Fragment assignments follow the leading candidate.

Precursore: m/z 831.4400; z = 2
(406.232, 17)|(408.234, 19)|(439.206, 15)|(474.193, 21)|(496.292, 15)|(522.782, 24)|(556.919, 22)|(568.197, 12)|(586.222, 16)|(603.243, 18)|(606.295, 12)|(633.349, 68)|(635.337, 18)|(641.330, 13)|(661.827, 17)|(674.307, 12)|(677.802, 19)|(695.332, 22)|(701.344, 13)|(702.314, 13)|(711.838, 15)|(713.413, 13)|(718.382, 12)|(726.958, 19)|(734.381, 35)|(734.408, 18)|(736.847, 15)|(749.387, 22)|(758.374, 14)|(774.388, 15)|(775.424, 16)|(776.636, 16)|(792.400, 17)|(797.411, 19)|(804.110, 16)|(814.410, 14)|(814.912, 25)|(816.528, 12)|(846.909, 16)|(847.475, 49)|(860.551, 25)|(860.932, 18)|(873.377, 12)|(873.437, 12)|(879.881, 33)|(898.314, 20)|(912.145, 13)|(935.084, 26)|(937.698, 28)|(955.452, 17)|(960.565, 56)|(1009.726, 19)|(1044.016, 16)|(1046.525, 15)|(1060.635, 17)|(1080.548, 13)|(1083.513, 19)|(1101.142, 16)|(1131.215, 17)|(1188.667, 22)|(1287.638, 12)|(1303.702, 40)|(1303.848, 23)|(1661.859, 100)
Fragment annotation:
406.232  y4
633.349  y7
734.408  y8
847.475  y9
960.565  y10
1188.667  y12
1303.702  y13
474.193  b4
603.243  b5
702.314  b6
586.222  b5-NH3
674.307  a6
1661.859  precursor
701.344  internal-PFDEVI
Possible sequences:
1) NPFDEVIITGLGSATK	99%
Modified residues: none; Elemental formula: C74H120N18O25; Theoretical neutral mass: 1660.8672 Da; Share of listed intensity explained: 34%; Protein: DNA/RNA-binding protein Alba 3, putative (ALBA3, A0A0Y9YAR9); Measured neutral mass: 1660.865 Da; Residues whose order the peaks leave open: N1-F3, G10-G12, S13-K16

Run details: Protease for the digest: trypsin.